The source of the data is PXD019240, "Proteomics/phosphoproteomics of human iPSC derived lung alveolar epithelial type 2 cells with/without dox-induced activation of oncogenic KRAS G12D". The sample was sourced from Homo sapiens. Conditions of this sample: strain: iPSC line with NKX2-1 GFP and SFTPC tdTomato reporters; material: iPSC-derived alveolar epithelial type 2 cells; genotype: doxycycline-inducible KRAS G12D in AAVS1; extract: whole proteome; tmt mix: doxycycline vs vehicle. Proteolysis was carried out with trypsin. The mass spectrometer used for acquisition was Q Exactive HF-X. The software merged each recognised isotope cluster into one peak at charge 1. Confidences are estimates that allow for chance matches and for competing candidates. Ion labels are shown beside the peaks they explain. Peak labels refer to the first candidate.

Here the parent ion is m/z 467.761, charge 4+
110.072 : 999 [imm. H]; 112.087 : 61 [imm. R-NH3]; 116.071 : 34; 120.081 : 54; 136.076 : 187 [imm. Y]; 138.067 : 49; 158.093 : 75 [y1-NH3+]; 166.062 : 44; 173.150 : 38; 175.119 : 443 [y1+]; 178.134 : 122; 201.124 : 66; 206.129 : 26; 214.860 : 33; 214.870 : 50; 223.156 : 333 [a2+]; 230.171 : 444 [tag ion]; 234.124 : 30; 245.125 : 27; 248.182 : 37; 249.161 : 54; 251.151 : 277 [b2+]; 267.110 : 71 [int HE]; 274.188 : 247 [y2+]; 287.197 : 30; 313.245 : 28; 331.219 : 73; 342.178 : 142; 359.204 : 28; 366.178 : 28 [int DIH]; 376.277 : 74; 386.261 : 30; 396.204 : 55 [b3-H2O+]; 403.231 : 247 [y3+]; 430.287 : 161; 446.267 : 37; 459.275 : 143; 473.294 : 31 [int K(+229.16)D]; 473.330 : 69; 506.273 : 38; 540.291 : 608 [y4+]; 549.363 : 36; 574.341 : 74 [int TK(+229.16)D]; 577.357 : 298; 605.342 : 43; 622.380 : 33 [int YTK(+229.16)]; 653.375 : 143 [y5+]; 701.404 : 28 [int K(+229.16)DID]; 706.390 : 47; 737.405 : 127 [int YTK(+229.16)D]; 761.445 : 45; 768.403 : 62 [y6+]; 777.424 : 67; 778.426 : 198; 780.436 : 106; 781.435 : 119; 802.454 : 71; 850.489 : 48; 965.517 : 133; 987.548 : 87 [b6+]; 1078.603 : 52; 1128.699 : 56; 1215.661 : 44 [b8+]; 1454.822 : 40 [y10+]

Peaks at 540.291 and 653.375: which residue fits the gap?
For a gap of 113.084, the match is leucine or isoleucine (L/I), with residue mass 113.084.

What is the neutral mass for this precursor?
Take the m/z, subtract 1.00728, multiply what remains by 4, and you get 1867.015 Da.

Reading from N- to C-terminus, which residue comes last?
Arginine [R].

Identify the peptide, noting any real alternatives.
HLYTK(+229.16)DIDIHEVR
Confidence: high, 99%